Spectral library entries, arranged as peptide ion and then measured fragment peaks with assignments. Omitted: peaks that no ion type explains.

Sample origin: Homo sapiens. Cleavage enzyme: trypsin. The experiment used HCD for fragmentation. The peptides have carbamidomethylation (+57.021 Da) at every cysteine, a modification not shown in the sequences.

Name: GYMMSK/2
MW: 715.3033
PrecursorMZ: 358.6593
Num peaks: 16
129.103 12 y1-H2O
130.086 6 y1-NH3
136.076 75 Y immonium
147.113 11 y1
193.097 100 a2
216.134 10 y2-H2O
219.080 2 internal-MS
221.092 11 b2
234.145 49 y2
235.093 8 internal-MM-CO
263.089 7 internal-MM
347.175 2 y3-H2O
350.121 4 internal-MMS
365.186 25 y3
478.215 3 y4-H2O
496.226 55 y4
Confidence: 0.95

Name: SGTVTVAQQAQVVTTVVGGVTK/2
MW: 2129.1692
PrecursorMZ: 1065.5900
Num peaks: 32
129.102 7 y1-H2O
200.104 9 internal-AQ
201.124 9 internal-TV
228.098 16 b3-H2O
246.108 15 b3
248.160 15 y2
257.123 9 internal-QQ
299.172 9 internal-VAQ
327.166 37 b4-H2O
428.214 69 b5-H2O
446.223 26 b5
461.272 84 y5
527.283 65 b6-H2O
545.297 15 b6
560.342 50 y6
598.318 33 b7-H2O
616.332 13 b7
659.408 14 y7
726.375 30 b8-H2O
760.455 13 y8
861.503 67 y9
893.516 10 y18^2
943.496 9 b10
960.564 76 y10
1059.649 57 y11
1187.697 87 y12
1258.742 100 y13
1369.766 15 y14-NH3
1386.786 68 y14
1497.849 12 y15-NH3
1514.857 56 y15
1585.892 97 y16
Confidence: 0.99